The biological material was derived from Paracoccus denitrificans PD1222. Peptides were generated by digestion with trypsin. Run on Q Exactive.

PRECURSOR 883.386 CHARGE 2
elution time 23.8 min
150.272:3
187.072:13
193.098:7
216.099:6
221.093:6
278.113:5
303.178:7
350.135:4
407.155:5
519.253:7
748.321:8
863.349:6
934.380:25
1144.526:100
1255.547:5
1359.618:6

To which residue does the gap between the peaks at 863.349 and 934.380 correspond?
The step is 71.031; alanine (A) has residue mass 71.037 and matches it.

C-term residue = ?
R = arginine.

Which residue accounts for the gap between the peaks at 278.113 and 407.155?
Gap: 129.042 | Match: glutamate (E) | Residue mass: 129.043

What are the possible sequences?
GYGESQPIADNDTDAGR
Est. probability: 99%
Other possibilities: nothing close

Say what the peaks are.
internal-GE = 187.07 | a2 = 193.10 | internal-SQ = 216.10 | b2 = 221.09 | b3 = 278.11 | y3 = 303.18 | internal-YGE = 350.14 | b4 = 407.16 | y5 = 519.25 | y7 = 748.32 | y8 = 863.35 | y9 = 934.38 | y11 = 1144.53 | y12-NH3 = 1255.55 | y13 = 1359.62

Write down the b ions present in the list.
b2, b3 and b4.

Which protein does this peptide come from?
OmpA/MotB domain protein (Pden_0626, A1AZP4), residues 587 to 603.